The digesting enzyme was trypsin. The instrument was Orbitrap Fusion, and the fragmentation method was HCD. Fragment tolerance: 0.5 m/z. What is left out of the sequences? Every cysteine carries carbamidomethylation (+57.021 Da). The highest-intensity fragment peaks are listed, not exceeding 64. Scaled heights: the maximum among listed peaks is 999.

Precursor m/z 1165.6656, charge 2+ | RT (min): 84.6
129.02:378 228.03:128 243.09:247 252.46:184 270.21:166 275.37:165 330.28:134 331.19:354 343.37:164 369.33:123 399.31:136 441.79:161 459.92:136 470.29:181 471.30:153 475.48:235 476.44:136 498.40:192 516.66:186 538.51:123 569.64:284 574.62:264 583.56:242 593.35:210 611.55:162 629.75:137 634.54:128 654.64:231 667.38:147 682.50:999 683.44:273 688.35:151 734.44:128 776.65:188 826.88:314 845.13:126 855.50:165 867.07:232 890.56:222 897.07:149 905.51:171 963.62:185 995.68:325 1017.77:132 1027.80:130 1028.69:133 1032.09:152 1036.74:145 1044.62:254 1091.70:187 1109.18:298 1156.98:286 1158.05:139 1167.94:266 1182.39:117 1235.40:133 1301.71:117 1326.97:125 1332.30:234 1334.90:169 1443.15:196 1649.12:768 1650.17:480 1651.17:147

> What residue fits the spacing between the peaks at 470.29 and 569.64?
Observed difference: 99.35. Matching residue: valine (V). Residue mass: 99.07.

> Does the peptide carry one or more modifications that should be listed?
No, none to report.

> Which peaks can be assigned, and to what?
682.50  b6
1649.12  y15
1650.17  y15 13C
995.68  y18++ or b9-H2O
1156.98  p-H2O++
569.64  b5
683.44  b6 13C
574.62  y5
475.48  y4
654.64  a6
776.65  y7
470.29  b4
275.37  y2
1326.97  b12
538.51  y10++

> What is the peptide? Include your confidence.
  VKLEVLPSFELADLSDVSIKK: 99%

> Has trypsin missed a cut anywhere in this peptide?
Missed after K2 and K20; count 2.

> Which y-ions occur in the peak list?
y2, y4, y5, y7, y10 and y15.

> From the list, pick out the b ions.
b4, b5, b6 and b12.

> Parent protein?
Trigger factor (tig, A9W5F4), residues 117 to 137.